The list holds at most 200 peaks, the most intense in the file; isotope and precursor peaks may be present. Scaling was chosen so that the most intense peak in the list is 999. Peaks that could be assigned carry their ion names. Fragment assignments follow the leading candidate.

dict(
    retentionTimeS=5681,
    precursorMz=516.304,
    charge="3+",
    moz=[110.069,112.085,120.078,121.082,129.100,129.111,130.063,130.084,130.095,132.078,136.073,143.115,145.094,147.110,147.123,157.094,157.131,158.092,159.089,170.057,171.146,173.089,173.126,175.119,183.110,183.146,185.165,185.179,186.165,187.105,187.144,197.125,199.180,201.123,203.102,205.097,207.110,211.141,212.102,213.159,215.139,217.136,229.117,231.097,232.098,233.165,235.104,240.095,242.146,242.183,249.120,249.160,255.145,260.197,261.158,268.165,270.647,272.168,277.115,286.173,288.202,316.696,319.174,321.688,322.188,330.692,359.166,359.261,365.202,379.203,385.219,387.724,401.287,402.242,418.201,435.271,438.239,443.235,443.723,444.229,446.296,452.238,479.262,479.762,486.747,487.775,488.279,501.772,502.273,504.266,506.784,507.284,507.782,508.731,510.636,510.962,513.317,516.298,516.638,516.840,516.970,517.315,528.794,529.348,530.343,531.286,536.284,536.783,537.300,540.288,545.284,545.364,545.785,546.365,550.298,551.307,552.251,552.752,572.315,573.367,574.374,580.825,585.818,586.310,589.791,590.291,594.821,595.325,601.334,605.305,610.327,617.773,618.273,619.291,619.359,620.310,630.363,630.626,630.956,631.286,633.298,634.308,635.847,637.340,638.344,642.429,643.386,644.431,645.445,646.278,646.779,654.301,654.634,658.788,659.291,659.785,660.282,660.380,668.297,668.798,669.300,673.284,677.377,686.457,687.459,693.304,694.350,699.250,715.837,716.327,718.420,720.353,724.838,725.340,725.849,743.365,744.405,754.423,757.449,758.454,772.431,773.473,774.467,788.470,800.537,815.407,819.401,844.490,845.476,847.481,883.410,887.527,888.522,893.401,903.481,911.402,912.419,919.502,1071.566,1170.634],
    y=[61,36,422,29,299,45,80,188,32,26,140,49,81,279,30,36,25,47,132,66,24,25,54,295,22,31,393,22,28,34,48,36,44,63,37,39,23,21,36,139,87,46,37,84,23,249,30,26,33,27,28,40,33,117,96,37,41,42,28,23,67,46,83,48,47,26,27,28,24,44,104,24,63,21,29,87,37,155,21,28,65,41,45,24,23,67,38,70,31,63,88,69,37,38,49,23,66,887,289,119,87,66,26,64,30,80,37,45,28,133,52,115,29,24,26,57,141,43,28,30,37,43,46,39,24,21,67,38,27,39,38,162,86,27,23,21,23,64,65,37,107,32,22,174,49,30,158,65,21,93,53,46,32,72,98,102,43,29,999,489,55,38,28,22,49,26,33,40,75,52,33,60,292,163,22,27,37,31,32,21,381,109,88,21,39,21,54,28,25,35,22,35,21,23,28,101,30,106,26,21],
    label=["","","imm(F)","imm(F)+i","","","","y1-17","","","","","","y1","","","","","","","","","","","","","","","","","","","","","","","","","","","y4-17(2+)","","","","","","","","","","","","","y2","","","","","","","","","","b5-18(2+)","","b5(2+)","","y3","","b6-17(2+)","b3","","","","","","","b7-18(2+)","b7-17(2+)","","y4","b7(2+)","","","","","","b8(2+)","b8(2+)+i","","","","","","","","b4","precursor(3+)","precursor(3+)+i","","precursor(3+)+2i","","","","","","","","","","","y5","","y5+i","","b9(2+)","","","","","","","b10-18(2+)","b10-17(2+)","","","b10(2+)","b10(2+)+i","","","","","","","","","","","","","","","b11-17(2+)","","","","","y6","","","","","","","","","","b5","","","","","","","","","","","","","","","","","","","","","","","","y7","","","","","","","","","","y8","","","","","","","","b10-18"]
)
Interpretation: RLDKFNEVVSVLK 99%
Calculated monoisotopic mass: 1545.8879 Da | Share of listed intensity explained: 25% | Backbone bonds with an ion: 10 of 12 | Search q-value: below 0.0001 | Protein: Unconventional myosin-VI (MYO6, Q9UM54) | Location: 849-861 | Precursor neutral mass: 1545.890 Da

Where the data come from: Organisms in this study: Homo sapiens and Mus musculus. enzyme=trypsin. The mass spectrometer used for acquisition was Q Exactive.